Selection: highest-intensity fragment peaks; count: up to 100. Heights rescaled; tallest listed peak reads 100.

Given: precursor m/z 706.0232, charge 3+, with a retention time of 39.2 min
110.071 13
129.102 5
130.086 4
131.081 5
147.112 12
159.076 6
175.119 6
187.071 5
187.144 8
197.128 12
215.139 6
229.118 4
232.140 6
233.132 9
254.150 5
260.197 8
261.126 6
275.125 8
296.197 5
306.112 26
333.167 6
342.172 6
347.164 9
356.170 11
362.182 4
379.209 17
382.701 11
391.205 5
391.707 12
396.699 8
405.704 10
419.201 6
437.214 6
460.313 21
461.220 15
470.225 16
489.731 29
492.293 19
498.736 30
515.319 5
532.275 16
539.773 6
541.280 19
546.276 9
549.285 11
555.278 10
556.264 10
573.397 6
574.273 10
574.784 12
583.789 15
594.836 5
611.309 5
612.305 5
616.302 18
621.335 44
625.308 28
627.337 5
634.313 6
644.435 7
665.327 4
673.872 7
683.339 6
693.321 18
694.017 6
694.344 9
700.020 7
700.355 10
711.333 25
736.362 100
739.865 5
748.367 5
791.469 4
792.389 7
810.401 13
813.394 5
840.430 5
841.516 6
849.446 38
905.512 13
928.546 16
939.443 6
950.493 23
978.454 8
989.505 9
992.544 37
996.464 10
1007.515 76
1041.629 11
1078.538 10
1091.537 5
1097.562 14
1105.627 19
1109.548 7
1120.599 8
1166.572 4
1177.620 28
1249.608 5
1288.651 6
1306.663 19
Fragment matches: 175.119 = y1+ +R, 232.140 = y2+ +G, 379.209 = y3+ +F, 492.293 = y4+ +I, 621.335 = y5+ +E, 736.362 = y6+ +D, 849.446 = y7+ +I, 950.493 = y8+ +T, 1007.515 = y9+ +G, 1120.599 = y10+ +L, 1177.620 = y11+ +G, 1306.663 = y12+ +E, 840.430 = y15++ +HHV, 187.071 = b2+ +EG, 437.214 = b4+ +IH, 574.273 = b5+ +H, 711.333 = b6+ +H, 356.170 = b6++, 810.401 = b7+ +V, 405.704 = b7++, 939.443 = b8+ +E, 470.225 = b8++, 996.464 = b9+ +G, 498.736 = b9++, 1109.548 = b10+ +L, 555.278 = b10++, 1166.572 = b11+ +G, 583.789 = b11++, 634.313 = b12++ +T, 748.367 = b14++ +ID, 362.182 = y3-NH3+, 989.505 = y9-H2O+, 1288.651 = y12-H2O+, 419.201 = b4-H2O+, 556.264 = b5-H2O+, 693.321 = b6-H2O+, 347.164 = b6-H2O++, 792.389 = b7-H2O+, 396.699 = b7-H2O++, 461.220 = b8-H2O++, 978.454 = b9-H2O+, 489.731 = b9-H2O++, 1091.537 = b10-H2O+, 546.276 = b10-H2O++, 574.784 = b11-H2O++, 1249.608 = b12-H2O+, 625.308 = b12-H2O++, 159.076 = a2+, 683.339 = a6+, 700.020 = p-H2O+++, 700.355 = p-NH3+++, 187.144 = internal TI-CO, 197.128 = internal TI-H2O, 215.139 = internal TI, 229.118 = internal VE, 275.125 = internal HH, 110.071 = imm. H
Interpretation: EGIHHHVEGLGTIDEIFGR (confidence 99%)
Modified residues: none; Cleavages seen: 16 of 18; Protein: Adenylate kinase (adk, A0A0H5B5V6); Residues: 164-182; Protein's organism: Prevotella intermedia; Observed mass: 2115.048 Da
Likely interfering peptide: SAM(+15.99)LSNM(+15.99)AISLIK, charge 2, m/z 705.87; its peaks: 147.112 = y1+, 260.197 = y2+, 306.112 = b3+, 460.313 = y4+, 573.397 = y5+, 644.435 = y6+, 791.469 = y7+, 905.512 = y8+, 992.544 = y9+, 1105.627 = y10+

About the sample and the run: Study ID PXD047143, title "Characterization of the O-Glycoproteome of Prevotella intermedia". The sample was sourced from Prevotella intermedia ATCC 25611 = DSM 20706. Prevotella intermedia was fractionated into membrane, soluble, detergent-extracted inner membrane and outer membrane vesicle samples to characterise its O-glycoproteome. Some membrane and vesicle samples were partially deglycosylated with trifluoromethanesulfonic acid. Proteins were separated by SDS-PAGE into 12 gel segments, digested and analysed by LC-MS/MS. Protein digestion was performed with trypsin. The experiment used Orbitrap Fusion Lumos as its mass spectrometer.